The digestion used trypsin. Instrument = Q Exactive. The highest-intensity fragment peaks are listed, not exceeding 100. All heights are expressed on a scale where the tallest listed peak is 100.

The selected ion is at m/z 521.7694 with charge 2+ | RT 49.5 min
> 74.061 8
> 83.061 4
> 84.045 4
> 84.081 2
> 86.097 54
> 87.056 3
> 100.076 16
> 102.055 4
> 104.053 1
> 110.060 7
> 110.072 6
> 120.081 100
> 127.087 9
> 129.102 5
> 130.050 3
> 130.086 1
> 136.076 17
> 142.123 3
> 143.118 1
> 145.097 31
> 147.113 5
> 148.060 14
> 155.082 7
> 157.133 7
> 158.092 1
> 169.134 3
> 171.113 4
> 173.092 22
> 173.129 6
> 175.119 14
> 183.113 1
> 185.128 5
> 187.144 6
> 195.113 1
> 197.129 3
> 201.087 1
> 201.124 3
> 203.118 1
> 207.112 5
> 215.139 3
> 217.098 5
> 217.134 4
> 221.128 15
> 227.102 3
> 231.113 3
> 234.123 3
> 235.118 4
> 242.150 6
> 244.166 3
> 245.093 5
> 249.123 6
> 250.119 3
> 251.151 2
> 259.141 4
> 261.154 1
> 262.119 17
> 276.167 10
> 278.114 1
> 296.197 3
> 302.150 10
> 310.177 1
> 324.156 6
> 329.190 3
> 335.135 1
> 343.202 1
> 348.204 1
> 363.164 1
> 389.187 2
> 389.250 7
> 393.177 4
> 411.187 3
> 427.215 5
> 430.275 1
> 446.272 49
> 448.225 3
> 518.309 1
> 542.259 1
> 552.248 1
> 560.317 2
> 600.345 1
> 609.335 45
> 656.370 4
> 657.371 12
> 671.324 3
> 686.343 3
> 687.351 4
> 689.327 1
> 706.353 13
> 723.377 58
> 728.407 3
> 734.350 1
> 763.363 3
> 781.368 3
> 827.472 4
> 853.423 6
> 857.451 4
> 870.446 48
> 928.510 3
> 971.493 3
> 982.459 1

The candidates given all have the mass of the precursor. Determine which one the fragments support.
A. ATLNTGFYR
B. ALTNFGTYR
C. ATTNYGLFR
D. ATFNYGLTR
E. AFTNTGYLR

D, peptide ATFNYGLTR. Looking at matched b and y ions, we get 4 for A, 3 for B, 4 for C, 9 for D and 4 for E.

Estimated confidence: 0.99
Annotation: 175.119 = y1, 276.167 = y2, 389.250 = y3, 446.272 = y4, 609.335 = y5, 723.377 = y6, 870.446 = y7, 971.493 = y8, 173.092 = b2, 158.092 = y1-NH3, 259.141 = y2-NH3, 706.353 = y6-NH3, 853.423 = y7-NH3, 427.215 = y7-NH3^2, 155.082 = b2-H2O, 302.150 = b3-H2O, 145.097 = a2, 143.118 = int(GL-CO), 171.113 = int(GL), 187.144 = int(LT-CO), 197.129 = int(LT-H2O), 215.139 = int(LT), 221.128 = int(TF-CO), 231.113 = int(TF-H2O), 234.123 = int(FN-CO), 249.123 = int(TF), 250.119 = int(NY-CO), 262.119 = int(FN), 278.114 = int(NY), 335.135 = int(NYG), 363.164 = int(TFN), 74.061 = imm. T, 86.097 = imm. L/I, 87.056 = imm. N, 120.081 = imm. F, 136.076 = imm. Y